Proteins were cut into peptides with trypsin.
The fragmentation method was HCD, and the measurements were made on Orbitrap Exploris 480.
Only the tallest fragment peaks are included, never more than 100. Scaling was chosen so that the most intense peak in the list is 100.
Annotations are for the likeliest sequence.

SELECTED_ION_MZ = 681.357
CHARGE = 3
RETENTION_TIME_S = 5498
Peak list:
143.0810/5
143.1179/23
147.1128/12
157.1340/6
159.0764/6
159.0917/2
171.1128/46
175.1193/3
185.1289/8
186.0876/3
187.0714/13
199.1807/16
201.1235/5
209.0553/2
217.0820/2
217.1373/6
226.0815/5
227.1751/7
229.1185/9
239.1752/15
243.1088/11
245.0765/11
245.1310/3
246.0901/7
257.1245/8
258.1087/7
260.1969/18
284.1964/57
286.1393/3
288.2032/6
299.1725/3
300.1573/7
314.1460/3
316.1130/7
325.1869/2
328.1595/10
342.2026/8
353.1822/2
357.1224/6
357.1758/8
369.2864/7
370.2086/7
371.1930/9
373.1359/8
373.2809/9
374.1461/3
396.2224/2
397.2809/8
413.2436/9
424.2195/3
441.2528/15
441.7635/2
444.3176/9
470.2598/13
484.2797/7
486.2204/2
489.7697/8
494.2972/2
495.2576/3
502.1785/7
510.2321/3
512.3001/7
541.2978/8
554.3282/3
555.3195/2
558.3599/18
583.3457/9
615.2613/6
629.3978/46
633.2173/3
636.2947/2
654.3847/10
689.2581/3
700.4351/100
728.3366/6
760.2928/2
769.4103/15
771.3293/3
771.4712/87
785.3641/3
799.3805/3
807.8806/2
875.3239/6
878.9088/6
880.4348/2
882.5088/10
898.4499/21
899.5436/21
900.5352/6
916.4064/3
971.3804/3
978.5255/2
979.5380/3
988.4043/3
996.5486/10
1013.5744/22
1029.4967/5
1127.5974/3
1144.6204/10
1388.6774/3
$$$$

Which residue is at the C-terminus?
Lysine, written K.

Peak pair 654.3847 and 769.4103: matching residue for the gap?
The spacing of 115.0256 matches aspartate (D), whose residue mass is 115.0269.

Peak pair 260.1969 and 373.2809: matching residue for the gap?
gap=113.0840; residue=leucine or isoleucine (L/I); residue mass=113.0841

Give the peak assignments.
147.1128 (y1); 260.1969 (y2); 373.2809 (y3); 444.3176 (y4); 558.3599 (y5); 629.3978 (y6); 700.4351 (y7); 771.4712 (y8); 1013.5744 (y10); 1144.6204 (y11); 1388.6774 (y13); 171.1128 (b2); 284.1964 (b3); 397.2809 (b4); 583.3457 (b6); 654.3847 (b7); 769.4103 (b8); 898.4499 (b9); 1029.4967 (b10); 882.5088 (y9-NH3); 996.5486 (y10-NH3); 1127.5974 (y11-NH3); 494.2972 (b5-H2O); 880.4348 (b9-H2O); 143.1179 (a2); 369.2864 (a4); 143.0810 (int AA); 157.1340 (int AI-CO); 159.0764 (int DA-CO); 185.1289 (int AI); 186.0876 (int AN); 187.0714 (int DA); 199.1807 (int II-CO); 201.1235 (int ID-CO); 217.0820 (int DE-CO); 227.1751 (int II); 229.1185 (int ID); 243.1088 (int NQ); 245.0765 (int DE); 246.0901 (int MN); 257.1245 (int AAN); 258.1087 (int DAA); 299.1725 (int NAL); 300.1573 (int IDA); 314.1460 (int NQA); 316.1130 (int ADE); 328.1595 (int AAAN); 342.2026 (int IID); 370.2086 (int ANAL); 371.1930 (int IDAA); 373.1359 (int DAAD); 374.1461 (int MNQ)

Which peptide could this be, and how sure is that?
{"VAIIDAADEMNQAAANALLK": 0.99}

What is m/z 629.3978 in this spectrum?
At m/z 629.3978: y6, corresponding to the last 6 residues (ANALLK), charge 1+.

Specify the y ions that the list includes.
y1, y2, y3, y4, y5, y6, y7, y8, y10, y11 and y13.